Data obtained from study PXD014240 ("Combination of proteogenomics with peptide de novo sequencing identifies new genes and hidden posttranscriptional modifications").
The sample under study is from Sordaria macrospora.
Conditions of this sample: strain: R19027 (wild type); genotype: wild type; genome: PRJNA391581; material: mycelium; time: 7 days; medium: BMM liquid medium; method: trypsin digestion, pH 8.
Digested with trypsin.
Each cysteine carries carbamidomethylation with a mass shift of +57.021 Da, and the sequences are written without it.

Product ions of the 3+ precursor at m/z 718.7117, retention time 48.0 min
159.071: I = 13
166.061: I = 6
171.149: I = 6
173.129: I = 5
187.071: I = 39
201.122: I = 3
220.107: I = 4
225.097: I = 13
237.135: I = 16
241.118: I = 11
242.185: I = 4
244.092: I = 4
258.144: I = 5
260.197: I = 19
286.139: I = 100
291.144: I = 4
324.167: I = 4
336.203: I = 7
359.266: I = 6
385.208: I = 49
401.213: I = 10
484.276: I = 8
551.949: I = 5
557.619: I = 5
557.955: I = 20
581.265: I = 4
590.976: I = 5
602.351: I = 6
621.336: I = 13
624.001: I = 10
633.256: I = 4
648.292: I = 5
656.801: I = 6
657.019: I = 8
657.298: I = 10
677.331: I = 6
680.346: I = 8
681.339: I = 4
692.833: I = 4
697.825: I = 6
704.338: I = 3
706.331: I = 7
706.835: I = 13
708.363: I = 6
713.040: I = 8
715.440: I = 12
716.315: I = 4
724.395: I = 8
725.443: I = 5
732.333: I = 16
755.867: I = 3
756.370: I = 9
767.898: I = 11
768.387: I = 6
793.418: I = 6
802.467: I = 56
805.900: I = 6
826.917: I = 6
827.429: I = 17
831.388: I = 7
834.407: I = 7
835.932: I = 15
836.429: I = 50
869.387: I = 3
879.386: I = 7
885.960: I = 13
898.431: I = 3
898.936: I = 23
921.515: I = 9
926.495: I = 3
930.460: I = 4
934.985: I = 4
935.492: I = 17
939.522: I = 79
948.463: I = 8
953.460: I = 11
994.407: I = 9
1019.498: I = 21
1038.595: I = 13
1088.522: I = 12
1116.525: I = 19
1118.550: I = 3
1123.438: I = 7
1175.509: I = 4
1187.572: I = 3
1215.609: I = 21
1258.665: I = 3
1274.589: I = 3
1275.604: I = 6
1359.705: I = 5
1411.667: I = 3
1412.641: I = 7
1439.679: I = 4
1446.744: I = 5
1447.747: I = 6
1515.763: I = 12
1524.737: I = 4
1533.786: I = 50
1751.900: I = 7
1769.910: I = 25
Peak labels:
260.197,y2
359.266,y3
602.351,y5
715.440,y6
802.467,y7
939.522,y8
1038.595,y9
1258.665,y11
1359.705,y12
1446.744,y13
1533.786,y14
835.932,y15^2+
1769.910,y16
934.985,y17^2+
187.071,b2
286.139,b3
385.208,b4
484.276,b5
621.336,b6
708.363,b7
953.460,b10
1116.525,b11
1215.609,b12
1439.679,b14
898.431,b17^2+
242.185,y2-18
921.515,y8-18
1515.763,y14-18
826.917,y15-18^2+
827.429,y15-17^2+
1751.900,y16-18
926.495,y17-17^2+
767.898,b15-18^2+
258.144,a3
713.040,parent-17^3+
225.097,int(HS)
237.135,int(VH)
244.092,int(NE)
324.167,int(VHS)
336.203,int(VVH)
1447.747,y13 iso1
Proposed sequence: DAVVVHSSTGYVHSLNEVLK
Conf.: very strong
Alternative assignments: none
Error: +0.7 ppm
Cleavages seen: 16 of 19
From protein: Protein DOM34 homolog (SMACR_09218, A0A8S8ZEQ6)
Protein positions: 244-263
Species: Sordaria macrospora
Order not shown by the fragments: D1-A2, N16-E17, L19-K20
Probable second peptide in the scan: VTLEDYAEDPER, charge 2, m/z 718.83; its peaks: b2 201.122, y3 401.213, y6 716.315, y7 879.386, y8 994.407